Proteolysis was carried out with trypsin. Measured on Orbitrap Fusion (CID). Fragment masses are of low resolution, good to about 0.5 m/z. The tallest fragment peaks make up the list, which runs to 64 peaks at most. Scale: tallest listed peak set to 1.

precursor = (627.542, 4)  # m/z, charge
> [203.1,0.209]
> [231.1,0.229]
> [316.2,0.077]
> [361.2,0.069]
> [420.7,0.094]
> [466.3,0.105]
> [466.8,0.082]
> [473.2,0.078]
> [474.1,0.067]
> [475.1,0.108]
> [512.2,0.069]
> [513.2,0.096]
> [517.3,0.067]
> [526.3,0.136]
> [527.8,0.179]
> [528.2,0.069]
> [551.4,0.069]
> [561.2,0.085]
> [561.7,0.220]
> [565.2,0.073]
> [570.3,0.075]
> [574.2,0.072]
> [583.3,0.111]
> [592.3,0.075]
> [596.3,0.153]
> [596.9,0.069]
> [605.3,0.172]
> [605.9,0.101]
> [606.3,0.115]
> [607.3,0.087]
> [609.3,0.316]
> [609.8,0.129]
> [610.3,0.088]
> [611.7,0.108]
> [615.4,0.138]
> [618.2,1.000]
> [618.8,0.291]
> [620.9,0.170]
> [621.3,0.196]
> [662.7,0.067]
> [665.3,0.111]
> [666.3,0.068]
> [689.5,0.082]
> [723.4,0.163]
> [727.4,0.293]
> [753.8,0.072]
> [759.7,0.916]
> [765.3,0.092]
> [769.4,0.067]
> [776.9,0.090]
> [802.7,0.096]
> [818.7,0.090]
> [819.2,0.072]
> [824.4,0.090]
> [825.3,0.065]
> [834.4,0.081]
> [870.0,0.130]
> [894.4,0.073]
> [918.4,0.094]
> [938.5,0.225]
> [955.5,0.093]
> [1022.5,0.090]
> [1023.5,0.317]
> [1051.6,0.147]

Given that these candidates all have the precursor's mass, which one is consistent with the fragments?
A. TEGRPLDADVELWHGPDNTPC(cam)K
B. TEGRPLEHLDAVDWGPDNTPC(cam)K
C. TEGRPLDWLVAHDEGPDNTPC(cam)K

The peptide is TEGRPLDADVELWHGPDNTPC(cam)K (A).

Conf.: confident, 99%
Peaks accounted for:
ion	m/z
y12²⁺	727.4
y13²⁺	776.9
y14²⁺	834.4
y15²⁺	870.0
y16³⁺	618.8
y20³⁺	759.7
b2	231.1
b7	769.4
b8²⁺	420.7
b9	955.5
b10²⁺	527.8
y18-H2O²⁺	1023.5
b9-NH3	938.5
b11-H2O²⁺	583.3
y9²⁺ or a5	513.2